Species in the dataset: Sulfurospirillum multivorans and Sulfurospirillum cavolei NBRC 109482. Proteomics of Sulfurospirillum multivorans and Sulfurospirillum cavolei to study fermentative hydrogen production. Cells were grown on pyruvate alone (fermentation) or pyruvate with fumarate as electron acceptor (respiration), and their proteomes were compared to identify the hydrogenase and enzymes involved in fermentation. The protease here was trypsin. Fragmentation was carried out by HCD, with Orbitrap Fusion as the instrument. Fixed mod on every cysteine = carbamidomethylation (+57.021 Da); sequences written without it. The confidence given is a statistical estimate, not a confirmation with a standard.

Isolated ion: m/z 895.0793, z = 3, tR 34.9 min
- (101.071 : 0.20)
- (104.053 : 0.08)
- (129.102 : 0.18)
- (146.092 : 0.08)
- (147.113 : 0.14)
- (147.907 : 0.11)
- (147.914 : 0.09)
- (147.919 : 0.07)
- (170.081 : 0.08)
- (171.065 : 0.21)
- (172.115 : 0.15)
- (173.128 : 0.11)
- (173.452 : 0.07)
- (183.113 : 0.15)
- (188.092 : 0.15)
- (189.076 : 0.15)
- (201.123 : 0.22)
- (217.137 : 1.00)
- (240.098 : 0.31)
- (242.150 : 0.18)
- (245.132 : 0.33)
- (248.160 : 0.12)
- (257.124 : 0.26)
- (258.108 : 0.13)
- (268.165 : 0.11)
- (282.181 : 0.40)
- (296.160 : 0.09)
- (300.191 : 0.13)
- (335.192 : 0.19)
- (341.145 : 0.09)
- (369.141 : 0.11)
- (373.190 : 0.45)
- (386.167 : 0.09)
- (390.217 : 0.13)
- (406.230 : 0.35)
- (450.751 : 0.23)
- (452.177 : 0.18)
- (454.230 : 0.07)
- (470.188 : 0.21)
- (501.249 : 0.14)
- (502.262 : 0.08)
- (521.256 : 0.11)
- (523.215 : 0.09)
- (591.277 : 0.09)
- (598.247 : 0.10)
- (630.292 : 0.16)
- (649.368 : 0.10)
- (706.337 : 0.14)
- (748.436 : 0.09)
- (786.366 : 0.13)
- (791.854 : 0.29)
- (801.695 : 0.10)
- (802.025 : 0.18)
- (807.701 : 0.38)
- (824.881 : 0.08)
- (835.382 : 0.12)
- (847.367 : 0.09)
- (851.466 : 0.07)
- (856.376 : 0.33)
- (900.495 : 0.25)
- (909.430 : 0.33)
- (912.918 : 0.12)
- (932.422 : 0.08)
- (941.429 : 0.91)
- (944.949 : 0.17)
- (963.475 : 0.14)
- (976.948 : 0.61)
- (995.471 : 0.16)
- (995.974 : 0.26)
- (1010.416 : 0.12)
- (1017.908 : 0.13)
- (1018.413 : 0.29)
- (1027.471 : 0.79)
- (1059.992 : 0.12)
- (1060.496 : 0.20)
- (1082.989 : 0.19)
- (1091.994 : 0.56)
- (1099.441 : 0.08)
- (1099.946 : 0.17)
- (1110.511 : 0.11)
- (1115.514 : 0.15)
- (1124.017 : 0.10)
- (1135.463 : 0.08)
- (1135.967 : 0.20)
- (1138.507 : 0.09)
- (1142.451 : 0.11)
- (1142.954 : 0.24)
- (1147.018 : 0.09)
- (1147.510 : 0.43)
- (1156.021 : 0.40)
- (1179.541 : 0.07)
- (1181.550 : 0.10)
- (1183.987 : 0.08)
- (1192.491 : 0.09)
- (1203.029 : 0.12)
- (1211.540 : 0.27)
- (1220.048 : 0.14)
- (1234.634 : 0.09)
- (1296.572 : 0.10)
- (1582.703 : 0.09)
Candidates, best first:
1. MLQQETAGLETNADAM(ox)KENADASTK, probability 99%
Precursor mass error: +1.8 ppm; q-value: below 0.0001; Protein match: Methyl-accepting chemotaxis protein (SMUL_0505, A0AA86AJB3); Residues: 310-334; Measured neutral mass: 2682.216 Da; Order not shown by the fragments: M1-L2, T11-A13, N19-A20
Interpreted peaks: 101.071 Q immonium, 104.053 M immonium, 129.102 y1-H2O, 147.113 y1, 217.137 a2, 240.098 int QE-H2O, 242.150 int LQ, 245.132 b2, 248.160 y2, 257.124 int QQ, 258.108 int QE, 335.192 y3, 373.190 b3, 386.167 int QQE, 406.230 y4, 501.249 b4, 521.256 y5, 591.277 y11++, 630.292 b5, 706.337 y7, 791.854 y15++, 835.382 y8, 847.367 y16-H2O++, 856.376 y16++, 909.430 y18-CH4SO++, 912.918 y17++, 932.422 y18-H2O++, 941.429 y18++, 944.949 y19-CH4SO++, 963.475 y9, 976.948 y19++, 995.471 y20-CH4SO++, 995.974 y20-CH4SO++ iso1, 1027.471 y20++, 1059.992 y21-CH4SO++, 1060.496 y21-CH4SO++ iso1, 1082.989 y21-H2O++, 1091.994 y21++, 1110.511 y10, 1124.017 y22-CH4SO++, 1147.018 y22-H2O++, 1147.510 y22-NH3++, 1156.021 y22++, 1181.550 y11, 1211.540 y23-NH3++, 1220.048 y23++, 1296.572 y12, 1582.703 y15